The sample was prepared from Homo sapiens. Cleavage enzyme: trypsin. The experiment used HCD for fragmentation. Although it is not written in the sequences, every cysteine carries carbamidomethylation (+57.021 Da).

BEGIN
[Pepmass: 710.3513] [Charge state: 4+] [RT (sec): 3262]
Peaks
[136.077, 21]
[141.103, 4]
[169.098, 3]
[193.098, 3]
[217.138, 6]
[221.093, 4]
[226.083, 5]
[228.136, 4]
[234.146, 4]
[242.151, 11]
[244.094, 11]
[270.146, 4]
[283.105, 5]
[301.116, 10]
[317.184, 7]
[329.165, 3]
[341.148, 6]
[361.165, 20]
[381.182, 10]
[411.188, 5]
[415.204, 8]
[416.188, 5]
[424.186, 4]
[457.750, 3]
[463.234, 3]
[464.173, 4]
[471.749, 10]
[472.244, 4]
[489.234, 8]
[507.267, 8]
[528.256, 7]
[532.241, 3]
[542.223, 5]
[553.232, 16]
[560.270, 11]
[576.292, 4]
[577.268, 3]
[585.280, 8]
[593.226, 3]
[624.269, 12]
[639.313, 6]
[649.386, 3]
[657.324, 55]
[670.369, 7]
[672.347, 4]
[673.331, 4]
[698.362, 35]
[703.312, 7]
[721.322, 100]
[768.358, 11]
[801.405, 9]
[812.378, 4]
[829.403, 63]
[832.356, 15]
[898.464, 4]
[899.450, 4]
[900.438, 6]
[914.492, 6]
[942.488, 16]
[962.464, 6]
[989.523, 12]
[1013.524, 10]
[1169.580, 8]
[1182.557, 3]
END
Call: NRQEGLMIASSLLNEGYLQPAGDM(+15.99)SK - 99%
Elemental formula: C119H196N34O42S2 | Monoisotopic mass: 2837.3688 Da | Taxon: Homo sapiens | Observed mass: 2837.376 Da | Residues whose order the peaks leave open: N1-E4, S10-E15, G16-Y17, L18-Q19, G22-D23, S25-K26
Peak identities: 136.077 imm Y; 141.103 internal-PA-CO; 169.098 internal-PA; 193.098 internal-GY-CO; 221.093 internal-GY; 226.083 internal-NE-H2O; 228.136 internal-LN; 234.146 y2; 242.151 internal-LQ; 244.094 internal-NE; 283.105 internal-NEG-H2O; 301.116 internal-NEG; 317.184 y3-CH4SO; 329.165 y7-CH4SO^2; 341.148 internal-PAGD; 361.165 y7^2; 381.182 y3; 415.204 b7^2; 416.188 y8-H2O^2; 463.234 b8-NH3^2; 471.749 b8^2; 489.234 y5-CH4SO; 507.267 b9^2; 528.256 b4; 553.232 y5; 560.270 y6-CH4SO; 585.280 b5; 624.269 y6; 657.324 y7-CH4SO; 670.369 a6; 698.362 b6; 703.312 y7-H2O; 721.322 y7; 801.405 a7; 812.378 b7-NH3; 829.403 b7; 832.356 y8-NH3; 898.464 y9-CH4SO; 914.492 a8; 942.488 b8; 962.464 y9; 1013.524 b9; 1169.580 b11-H2O; 1182.557 y11